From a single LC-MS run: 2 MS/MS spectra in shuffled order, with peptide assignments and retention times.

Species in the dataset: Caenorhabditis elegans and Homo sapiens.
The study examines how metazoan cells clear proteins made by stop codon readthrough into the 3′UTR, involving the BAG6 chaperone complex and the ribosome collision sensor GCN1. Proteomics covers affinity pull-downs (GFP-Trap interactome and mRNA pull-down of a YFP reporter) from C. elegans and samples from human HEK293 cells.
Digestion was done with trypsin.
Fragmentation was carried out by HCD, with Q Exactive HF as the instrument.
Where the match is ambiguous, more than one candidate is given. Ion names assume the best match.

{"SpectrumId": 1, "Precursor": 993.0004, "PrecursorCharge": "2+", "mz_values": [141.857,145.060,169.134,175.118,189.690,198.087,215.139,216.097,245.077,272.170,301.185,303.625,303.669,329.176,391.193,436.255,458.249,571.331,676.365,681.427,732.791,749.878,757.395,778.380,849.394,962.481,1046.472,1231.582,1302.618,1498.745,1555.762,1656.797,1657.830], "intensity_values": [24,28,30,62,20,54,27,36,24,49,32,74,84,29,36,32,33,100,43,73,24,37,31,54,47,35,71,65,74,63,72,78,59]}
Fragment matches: y1 +R 175.118, y2 +P 272.170, y3 +W 458.249, y4 +L 571.331, y6 +AD 757.395, y8 +EC[+57.0215] 1046.472, y9 +K[+57.0215] 1231.582, y10 +A 1302.618, y12 +PV 1498.745, y12²⁺ 749.878, y13 +G 1555.762, y13²⁺ 778.380, y14 +T 1656.797, b2 +GS 145.060, b3 +A 216.097, b4 +I 329.176, b3-H2O 198.087, a4 301.185, internal IT 215.139
Shortlist:
1. GSAITGPVAK[+57.0215]EC[+57.0215]ADLWPR: 90%
Retention time: 70.6 min

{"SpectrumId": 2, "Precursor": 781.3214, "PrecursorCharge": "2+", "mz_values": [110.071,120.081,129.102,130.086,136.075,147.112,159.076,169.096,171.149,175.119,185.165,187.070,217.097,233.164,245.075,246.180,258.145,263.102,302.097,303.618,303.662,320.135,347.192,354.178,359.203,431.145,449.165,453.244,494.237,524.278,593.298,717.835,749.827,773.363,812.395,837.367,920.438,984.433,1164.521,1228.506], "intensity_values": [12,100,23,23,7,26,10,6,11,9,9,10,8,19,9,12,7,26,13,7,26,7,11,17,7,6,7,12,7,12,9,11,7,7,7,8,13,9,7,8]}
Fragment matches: y1 +K 147.112, y3 +AE 347.192, y5 +M[+15.9949]V 593.298, y7 +ED 837.367, y8 +F 984.433, y10 +DE 1228.506, b2 +FN[+0.9840] 263.102, b4 +AD 449.165, y1-H2O 129.102, y1-NH3 130.086, y2-H2O 258.145, y7-CH4SO 773.363, y8-CH4SO 920.438, internal N[+0.9840]A-CO 159.076, internal N[+0.9840]A 187.070, internal DE 245.075, internal N[+0.9840]AD 302.097, Imm-F 120.081
Shortlist:
1. FN[+0.9840]ADEFEDM[+15.9949]VAEK: 98%
Retention time: 71.6 min